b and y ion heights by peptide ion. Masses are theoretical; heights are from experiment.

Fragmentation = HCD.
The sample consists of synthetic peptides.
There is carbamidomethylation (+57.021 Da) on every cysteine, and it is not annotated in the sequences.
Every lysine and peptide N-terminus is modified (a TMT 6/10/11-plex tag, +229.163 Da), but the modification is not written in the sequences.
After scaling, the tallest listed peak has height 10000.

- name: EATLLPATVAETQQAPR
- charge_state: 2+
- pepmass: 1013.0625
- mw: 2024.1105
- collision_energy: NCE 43
m/z            intensidade    atribuição
175.119        900            y1
272.172        1899           y2
343.209        700            y3
359.213        5498           b1
430.250        4700           b2
471.267        600            y4
531.298        10000          b3
599.326        500            y5
644.382        5801           b4
700.374        1500           y6
757.466        3401           b5
829.416        400            y7
900.453        500            y8
925.556        200            b7
999.522        200            y9
1026.603       300            b8
1100.569       300            y10
1171.607       300            y11
1268.659       3601           y12
1381.743       500            y13
1494.828       200            y14
1595.875       200            y15
1666.912       200            y16

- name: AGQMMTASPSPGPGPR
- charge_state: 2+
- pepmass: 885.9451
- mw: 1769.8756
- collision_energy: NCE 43
m/z            intensidade    atribuição
175.119        1500           y1
272.172        1200           y2
301.207        6299           b1
329.193        400            y3
358.229        4800           b2
426.246        2800           y4
483.267        800            y5
486.287        10000          b3
580.320        4600           y6
617.328        6499           b4
667.352        300            y7
748.368        3899           b5
764.405        2900           y8
849.416        3401           b6
851.437        1400           y9
920.453        2600           b7
922.474        1500           y10
1007.485       2000           b8
1023.522       1400           y11
1154.562       1100           y12
1191.570       400            b10
1285.603       600            y13
1470.683       500            y15
1596.771       300            b15

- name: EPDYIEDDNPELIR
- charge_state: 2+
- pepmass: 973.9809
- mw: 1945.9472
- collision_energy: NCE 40
m/z            intensidade    atribuição
175.119        6001           y1
288.203        1000           y2
359.213        10000          b1
401.287        2800           y3
456.266        400            b2
530.330        300            y4
571.292        5400           b3
627.382        2500           y5
734.356        2200           b4
741.425        5698           y6
847.440        1000           b5
856.452        2200           y7
971.479        700            y8
976.482        400            b6
1091.509       400            b7
1100.522       500            y9
1206.536       500            b8
1213.606       300            y10
1320.579       400            b9
1376.669       600            y11
1588.749       200            y13

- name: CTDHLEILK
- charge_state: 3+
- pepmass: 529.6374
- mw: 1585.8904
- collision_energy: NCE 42
m/z            intensidade    atribuição
372.171        7402           b4²⁺
376.276        5200           y1
390.201        700            b1
428.713        900            b5²⁺
489.360        4399           y2
491.249        500            b2
493.234        1400           b6²⁺
602.444        2100           y3
606.275        10000          b3
731.486        1801           y4
743.334        2200           b4
844.570        400            y5

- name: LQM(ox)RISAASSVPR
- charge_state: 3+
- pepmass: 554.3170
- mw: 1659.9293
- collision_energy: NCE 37
m/z            intensidade    atribuição
175.119        5000           y1
272.172        3647           y2
343.254        3513           b1
371.240        1351           y3
387.728        1487           b4²⁺
458.272        2297           y4
471.313        5269           b2
487.786        270            b6²⁺
522.301        3242           y10²⁺
523.305        3242           b7²⁺
545.304        5811           y5
558.823        270            b8²⁺
602.339        1351           b9²⁺
616.341        6758           y6
618.348        811            b3
645.856        4595           b10²⁺
659.848        405            y12²⁺
687.378        4866           y7
695.390        1487           b11²⁺
743.916        540            b12²⁺
774.410        10000          y8
887.495        4729           y9
1290.704       135            b10

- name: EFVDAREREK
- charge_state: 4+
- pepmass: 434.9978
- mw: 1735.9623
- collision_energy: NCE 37
m/z            intensidade    atribuição
316.193        100            y5³⁺
331.213        900            y3²⁺
339.872        10000          y6³⁺
359.213        2200           b1
376.276        900            y1
378.214        100            y7³⁺
395.735        600            y4²⁺
460.260        400            y9³⁺
474.261        100            b6²⁺
505.318        400            y2
506.281        2300           b2
509.304        200            y6²⁺
566.817        100            y7²⁺
605.350        600            b3
689.886        100            y9²⁺
720.377        4099           b4

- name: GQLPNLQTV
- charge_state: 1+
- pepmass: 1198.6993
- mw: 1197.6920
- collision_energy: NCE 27
m/z            intensidade    atribuição
287.192        200            b1
415.250        2200           b2
528.334        10000          b3
625.387        300            b4
671.372        2600           y6
739.430        1801           b5
784.456        800            y7
852.514        3601           b6
980.573        4299           b7
1081.620       2100           b8

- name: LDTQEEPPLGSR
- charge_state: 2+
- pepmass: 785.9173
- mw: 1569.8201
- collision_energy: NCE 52
m/z            intensidade    atribuição
175.119        5601           y1
262.151        1000           y2
319.172        1500           y3
343.254        3701           b1
432.257        500            y4
458.281        10000          b2
529.309        1300           y5
559.329        2900           b3
626.362        4800           y6
687.387        3401           b4
755.405        200            y7
816.430        2000           b5
945.473        700            b6

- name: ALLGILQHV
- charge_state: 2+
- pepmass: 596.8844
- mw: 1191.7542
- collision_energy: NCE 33
m/z            intensidade    atribuição
255.145        10000          y2
301.207        600            b1
383.204        800            y3
414.291        900            b2
496.288        600            y4
527.375        1200           b3
538.345        3501           b8²⁺
584.397        2900           b4
666.393        200            y6
697.481        5200           b5
810.565        3899           b6
892.561        100            y8
938.624        5298           b7